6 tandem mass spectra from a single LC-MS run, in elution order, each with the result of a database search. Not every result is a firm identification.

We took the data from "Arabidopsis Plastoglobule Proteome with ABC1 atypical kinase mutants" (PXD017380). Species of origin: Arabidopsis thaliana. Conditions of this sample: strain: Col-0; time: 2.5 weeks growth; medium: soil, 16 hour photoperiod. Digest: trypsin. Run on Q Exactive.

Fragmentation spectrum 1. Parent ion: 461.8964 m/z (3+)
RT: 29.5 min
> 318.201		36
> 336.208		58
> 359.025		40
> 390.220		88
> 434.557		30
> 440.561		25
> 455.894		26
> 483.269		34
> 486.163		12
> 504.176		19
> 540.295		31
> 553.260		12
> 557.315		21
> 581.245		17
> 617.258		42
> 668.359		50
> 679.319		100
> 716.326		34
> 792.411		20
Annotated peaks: 336.208 is b(3); 668.359 is b(6); 617.258 is y(5); 483.269 is b(4); 716.326 is y(6); 540.295 is b(5); 455.894 is precursor-H2O(3+); 440.561 is precursor-CH4SO(3+); 504.176 is y(4); 486.163 is y(4)-H2O; 553.260 is y(5)-CH4SO
Match: HVVFGQVIEGM[Oxidation]K with an aluminium ion in place of three protons (+23.958 Da); the site is not settled
Estimated confidence: 0.90
Measured neutral mass: 1382.667 Da

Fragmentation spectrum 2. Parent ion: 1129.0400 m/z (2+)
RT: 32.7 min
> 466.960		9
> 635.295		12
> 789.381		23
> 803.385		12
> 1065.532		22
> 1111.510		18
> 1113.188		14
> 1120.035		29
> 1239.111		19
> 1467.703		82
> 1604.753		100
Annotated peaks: 1604.753 is y(15); 1467.703 is y(14); 1120.035 is precursor-NH3(2+); 789.381 is b(7); 1065.532 is y(10); 635.295 is b(6)-NH3
Match: ANGYFVHSTVDQFSGESSPVK picked at isotope +1
Estimated confidence: 0.60
Measured neutral mass: 2256.065 Da (M+1 peak)

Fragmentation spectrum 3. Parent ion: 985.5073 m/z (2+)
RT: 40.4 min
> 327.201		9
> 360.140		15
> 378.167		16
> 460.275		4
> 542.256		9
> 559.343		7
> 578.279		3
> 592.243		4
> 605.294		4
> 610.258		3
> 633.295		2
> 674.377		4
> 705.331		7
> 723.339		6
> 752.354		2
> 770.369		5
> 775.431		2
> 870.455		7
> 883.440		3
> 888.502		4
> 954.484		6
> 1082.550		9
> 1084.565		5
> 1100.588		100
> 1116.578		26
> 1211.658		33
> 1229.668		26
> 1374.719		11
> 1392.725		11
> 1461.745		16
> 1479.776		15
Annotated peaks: 1211.658 is y(11)-H2O; 1229.668 is y(11); 1116.578 is y(10); 378.167 is b(3); 1461.745 is y(13)-H2O; 1479.776 is y(13); 1374.719 is y(12)-H2O; 1392.725 is y(12); 559.343 is y(5); 723.339 is b(6)-H2O; 460.275 is y(4); 888.502 is y(8); 674.377 is y(6); 578.279 is b(5); 775.431 is y(7)
Match: FETLSYLP[Oxidation]DLTDVELAK
Estimated confidence: 0.65
Measured neutral mass: 1969.000 Da

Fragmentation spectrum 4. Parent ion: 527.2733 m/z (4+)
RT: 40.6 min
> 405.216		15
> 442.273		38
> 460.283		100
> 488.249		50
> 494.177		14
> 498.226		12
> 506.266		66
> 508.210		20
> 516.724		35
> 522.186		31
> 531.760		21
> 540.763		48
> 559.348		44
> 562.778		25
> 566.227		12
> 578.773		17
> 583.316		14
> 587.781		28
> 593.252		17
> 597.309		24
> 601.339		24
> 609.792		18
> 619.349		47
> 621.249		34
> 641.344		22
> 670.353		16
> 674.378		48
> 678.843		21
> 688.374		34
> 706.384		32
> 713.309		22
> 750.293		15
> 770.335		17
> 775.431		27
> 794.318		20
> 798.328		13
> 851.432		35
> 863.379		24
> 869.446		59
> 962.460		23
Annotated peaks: 460.283 is y(4); 506.266 is b(4); 869.446 is b(7); 488.249 is b(4)-H2O; 674.378 is y(6); 619.349 is b(5); 559.348 is y(5); 442.273 is y(4)-H2O; 851.432 is y(15)(2+); 688.374 is b(6)-H2O; 706.384 is b(6); 775.431 is y(7); 562.778 is y(10)(2+); 601.339 is b(5)-H2O; 609.792 is b(10)(2+); 405.216 is b(3)
Match: KFETLSYLPDLTDVELAK, carrying an aluminium ion in place of three protons (+23.958 Da) at an undetermined site
Estimated confidence: 0.90
Measured neutral mass: 2105.064 Da

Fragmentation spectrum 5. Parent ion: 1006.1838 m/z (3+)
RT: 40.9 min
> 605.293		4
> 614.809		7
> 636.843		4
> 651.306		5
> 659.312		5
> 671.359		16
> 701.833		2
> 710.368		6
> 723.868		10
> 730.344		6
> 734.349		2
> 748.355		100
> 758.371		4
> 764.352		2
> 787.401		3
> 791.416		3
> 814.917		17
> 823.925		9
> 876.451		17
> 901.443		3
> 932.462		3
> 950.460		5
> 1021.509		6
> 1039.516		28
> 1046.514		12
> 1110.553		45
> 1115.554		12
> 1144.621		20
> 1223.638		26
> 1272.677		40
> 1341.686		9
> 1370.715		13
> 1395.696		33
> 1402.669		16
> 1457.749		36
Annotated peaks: 748.355 is y(7); 1110.553 is y(10); 1272.677 is b(11); 1457.749 is y(13); 1395.696 is y(24)(2+); 1039.516 is y(9); 1223.638 is y(11); 1144.621 is b(10); 876.451 is y(8); 814.917 is b(14)-H2O(2+); 1370.715 is y(12); 723.868 is b(12)(2+); 823.925 is b(14)(2+); 730.344 is y(7)-H2O; 1021.509 is y(9)-H2O; 659.312 is internal PPSFTE; 651.306 is y(6); 636.843 is b(11)(2+)
Match: IIGFDNTRQVQC[Propionamide]ISFIAYKPPSFTEA
Estimated confidence: 0.40
Measured neutral mass: 3015.530 Da

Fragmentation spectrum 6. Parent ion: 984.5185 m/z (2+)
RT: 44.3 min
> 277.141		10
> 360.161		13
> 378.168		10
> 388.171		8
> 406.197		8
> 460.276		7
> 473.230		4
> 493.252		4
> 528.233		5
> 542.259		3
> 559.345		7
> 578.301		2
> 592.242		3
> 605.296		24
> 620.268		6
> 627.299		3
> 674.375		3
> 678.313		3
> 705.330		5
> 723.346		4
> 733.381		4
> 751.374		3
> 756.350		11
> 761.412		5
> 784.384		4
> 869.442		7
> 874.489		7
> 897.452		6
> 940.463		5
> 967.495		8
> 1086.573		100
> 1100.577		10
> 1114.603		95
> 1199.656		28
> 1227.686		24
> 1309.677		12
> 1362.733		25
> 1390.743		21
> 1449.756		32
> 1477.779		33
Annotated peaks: none made
Match: none found
Measured neutral mass: 1967.022 Da